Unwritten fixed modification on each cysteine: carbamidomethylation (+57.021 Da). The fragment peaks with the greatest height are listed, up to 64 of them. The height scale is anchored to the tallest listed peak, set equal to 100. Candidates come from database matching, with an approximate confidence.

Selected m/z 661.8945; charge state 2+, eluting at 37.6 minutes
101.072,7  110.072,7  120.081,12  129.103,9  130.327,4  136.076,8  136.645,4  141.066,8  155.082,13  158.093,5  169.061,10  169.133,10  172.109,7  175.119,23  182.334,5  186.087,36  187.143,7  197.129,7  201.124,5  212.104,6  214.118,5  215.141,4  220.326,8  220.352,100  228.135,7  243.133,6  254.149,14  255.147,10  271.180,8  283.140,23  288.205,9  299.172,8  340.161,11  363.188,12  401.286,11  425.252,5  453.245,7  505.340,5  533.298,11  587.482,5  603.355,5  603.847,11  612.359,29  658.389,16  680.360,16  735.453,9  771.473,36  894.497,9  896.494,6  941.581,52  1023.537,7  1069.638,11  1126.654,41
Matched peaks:
  175.119 y1
  288.205 y2
  401.286 y3
  658.389 y5
  771.473 y6
  941.581 y8
  1069.638 y9
  1126.654 y10
  612.359 y11^2+
  197.129 b2
  254.149 b3
  158.093 y1-17
  271.180 y2-17
  603.355 y11-18^2+
  603.847 y11-17^2+
  169.133 a2
  155.082 PG internal
  186.087 GQ internal
  215.141 EI-28 internal
  243.133 EI internal
  283.140 PGQ internal
  299.172 QGI internal
  340.161 PGQG internal
  453.245 PGQGI internal
  101.072 imm Q
Best hit: VPGQGIIQEILR - near certain, 99%
PTMs: none; Chemical formula: C59H103N17O17; Calculated monoisotopic mass: 1321.7718 Da; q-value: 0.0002; Taxon: Toxoplasma gondii; Order not fixed by the main ion series: G5-I6, Q8-E9

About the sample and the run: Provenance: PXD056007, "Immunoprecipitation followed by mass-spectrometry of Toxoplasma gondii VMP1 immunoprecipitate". Organism(s): Toxoplasma gondii RH. The sample: strain: RH TIR1; material: tachyzoites grown in human foreskin fibroblasts; genotype: VMP1 auxin-inducible degron, HA-tagged; treatment: no auxin (IAA); time: 48 h post-infection; extract: anti-HA immunoprecipitate. Protein digestion was performed with trypsin. Setup: Q Exactive HF, HCD.